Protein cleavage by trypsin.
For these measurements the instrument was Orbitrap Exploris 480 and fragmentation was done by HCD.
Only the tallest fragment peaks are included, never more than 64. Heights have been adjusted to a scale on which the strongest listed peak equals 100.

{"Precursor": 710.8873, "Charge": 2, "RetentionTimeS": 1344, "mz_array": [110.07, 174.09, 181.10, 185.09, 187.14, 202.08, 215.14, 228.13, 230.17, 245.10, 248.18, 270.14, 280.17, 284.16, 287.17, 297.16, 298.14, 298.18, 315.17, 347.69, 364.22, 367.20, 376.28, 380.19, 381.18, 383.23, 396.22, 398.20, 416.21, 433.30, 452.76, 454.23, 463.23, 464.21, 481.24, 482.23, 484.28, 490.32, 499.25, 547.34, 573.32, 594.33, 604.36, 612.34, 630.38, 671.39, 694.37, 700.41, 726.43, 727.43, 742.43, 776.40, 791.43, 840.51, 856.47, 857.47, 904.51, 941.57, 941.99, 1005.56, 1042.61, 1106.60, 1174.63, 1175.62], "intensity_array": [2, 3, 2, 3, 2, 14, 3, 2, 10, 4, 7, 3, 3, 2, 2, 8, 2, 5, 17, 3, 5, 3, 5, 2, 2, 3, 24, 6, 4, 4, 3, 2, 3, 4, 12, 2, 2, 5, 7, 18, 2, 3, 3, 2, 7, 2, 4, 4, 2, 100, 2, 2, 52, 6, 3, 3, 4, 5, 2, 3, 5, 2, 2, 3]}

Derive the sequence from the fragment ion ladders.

Charge 2+ and m/z 710.8873 put the neutral mass of the precursor at 1419.760 Da.

Take water plus a proton (19.018) as the start and read the y series from the C-terminus:
y1 376.28: +357.26 = K(+229.16)
y2 433.30: +57.02 = G
y3 490.32: +57.02 = G
y4 547.34: +57.02 = G
y5 694.37: +147.03 = M(+15.99)
y6 791.43: +97.06 = P
y7 904.51: +113.08 = L/I
y8 1005.56: +101.05 = T
y9 1106.60: +101.04 = T
Remaining mass between the last y ion and MH+: 314.17 = residues not identified by this step

b ions: N-terminus first, starting mass one proton (1.007):
b? 315.17: +314.16 = residues not identified by this step
b? 416.21: +101.04 = T

Together the steps give {314.16}TTLPM(+15.99)GGGK(+229.16), with each open stretch written as its mass. Read L as L or I.

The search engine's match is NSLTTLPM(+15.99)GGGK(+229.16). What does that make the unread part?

- NSL: calculated 314.159, observed 314.16
The peptide's calculated mass is 1419.759 Da.

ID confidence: 0.99
Assigned peaks:
727.43,y6-CH4SO
791.43,y6
396.22,y6 2+
547.34,y4
315.17,b3
230.17,intact tag
297.16,b3-H2O
499.25,b5-H2O
630.38,y5-CH4SO
840.51,y7-CH4SO
398.20,b4-H2O
364.22,y6-CH4SO 2+
941.57,y8-CH4SO
376.28,y1
1042.61,y9-CH4SO
490.32,y3
694.37,y5
904.51,y7
245.10,internal PM(+15.99)
416.21,b4
433.30,y2
174.09,a2
215.14,internal LT
452.76,y7 2+
1005.56,y8
612.34,b6-H2O
1106.60,y9
287.17,a3
298.14,b3-NH3
187.14,internal LT-CO